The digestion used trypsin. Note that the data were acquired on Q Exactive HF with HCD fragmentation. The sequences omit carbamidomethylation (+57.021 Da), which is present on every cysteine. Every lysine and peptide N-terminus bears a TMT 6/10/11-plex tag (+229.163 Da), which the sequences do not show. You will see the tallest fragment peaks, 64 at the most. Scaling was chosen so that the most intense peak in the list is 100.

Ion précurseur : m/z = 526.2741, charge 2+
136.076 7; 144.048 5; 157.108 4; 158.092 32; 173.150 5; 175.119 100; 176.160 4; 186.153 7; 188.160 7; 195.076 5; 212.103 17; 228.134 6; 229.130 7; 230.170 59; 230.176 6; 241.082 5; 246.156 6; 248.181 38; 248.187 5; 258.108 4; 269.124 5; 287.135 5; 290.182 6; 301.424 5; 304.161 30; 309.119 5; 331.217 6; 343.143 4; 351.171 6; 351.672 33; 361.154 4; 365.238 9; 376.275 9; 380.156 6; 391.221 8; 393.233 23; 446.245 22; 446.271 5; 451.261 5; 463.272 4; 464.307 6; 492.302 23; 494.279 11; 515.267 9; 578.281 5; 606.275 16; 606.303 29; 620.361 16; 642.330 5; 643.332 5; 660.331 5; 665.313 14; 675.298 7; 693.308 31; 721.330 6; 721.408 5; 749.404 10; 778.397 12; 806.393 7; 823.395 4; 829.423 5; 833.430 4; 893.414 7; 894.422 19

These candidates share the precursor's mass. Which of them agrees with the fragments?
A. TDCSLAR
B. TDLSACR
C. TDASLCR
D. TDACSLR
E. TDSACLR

Option A: TDCSLAR.

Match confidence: 99%
Matched peaks:
y1: 175.119
y2: 246.156
y4: 446.271
y5: 606.303
y6: 721.330
b1: 331.217
b2: 446.245
b3: 606.275
b4: 693.308
b5: 806.393
y1-H2O: 157.108
y1-NH3: 158.092
y2-NH3: 229.130
b4-H2O: 675.298
a3: 578.281
a4: 665.313
a5: 778.397
internal CSL-H2O: 343.143
internal CSL: 361.154
tag ion: 230.170